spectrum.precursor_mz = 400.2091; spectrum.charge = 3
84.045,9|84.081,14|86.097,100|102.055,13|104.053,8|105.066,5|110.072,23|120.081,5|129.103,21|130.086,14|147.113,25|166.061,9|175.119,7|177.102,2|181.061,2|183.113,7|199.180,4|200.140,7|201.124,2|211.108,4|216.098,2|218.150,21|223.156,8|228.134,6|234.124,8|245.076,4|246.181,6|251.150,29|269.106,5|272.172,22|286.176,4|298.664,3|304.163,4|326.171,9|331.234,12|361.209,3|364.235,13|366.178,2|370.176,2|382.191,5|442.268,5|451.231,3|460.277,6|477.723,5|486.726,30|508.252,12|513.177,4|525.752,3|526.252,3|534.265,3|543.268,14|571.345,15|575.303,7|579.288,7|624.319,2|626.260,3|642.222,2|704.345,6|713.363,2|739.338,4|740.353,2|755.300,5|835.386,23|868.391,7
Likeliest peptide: LLHMEDELAK (firm)
Modifications: none
Formula: C52H87N13O17S
Calculated mass: 1197.6064 Da
Bonds covered: 9 of 9
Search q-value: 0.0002
Source protein: Chaperone protein ClpB (clpB, A0ABX6ENM8)
Observed mass: 1197.605 Da
What each peak is:
147.11 → y1
218.15 → y2
331.23 → y3
460.28 → y4
575.30 → y5
704.35 → y6
835.39 → y7
486.73 → y8(2+)
543.27 → y9(2+)
364.24 → b3
624.32 → b5
739.34 → b6
370.18 → b6(2+)
868.39 → b7
129.10 → y1-H2O
130.09 → y1-NH3
200.14 → y2-H2O
201.12 → y2-NH3
442.27 → y4-H2O
477.72 → y8-H2O(2+)
534.27 → y9-H2O(2+)
199.18 → a2
223.16 → int(LH-CO)
245.08 → int(ED)
251.15 → int(LH)
269.11 → int(HM)
382.19 → int(LHM)
513.18 → int(HMED)
84.05 → imm. E-H2O
84.08 → imm. K-NH3
86.10 → imm. L/I
102.06 → imm. E
104.05 → imm. M
110.07 → imm. H

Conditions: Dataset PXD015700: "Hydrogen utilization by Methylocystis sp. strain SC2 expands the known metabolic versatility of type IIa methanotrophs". Source species: Methylocystis hydrogenophila. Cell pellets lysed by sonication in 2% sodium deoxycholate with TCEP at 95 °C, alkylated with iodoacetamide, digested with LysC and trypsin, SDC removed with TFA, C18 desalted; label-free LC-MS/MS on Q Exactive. Experimental condition: strain: SC2; material: cells. Protein digestion was performed with trypsin. Instrument | Q Exactive.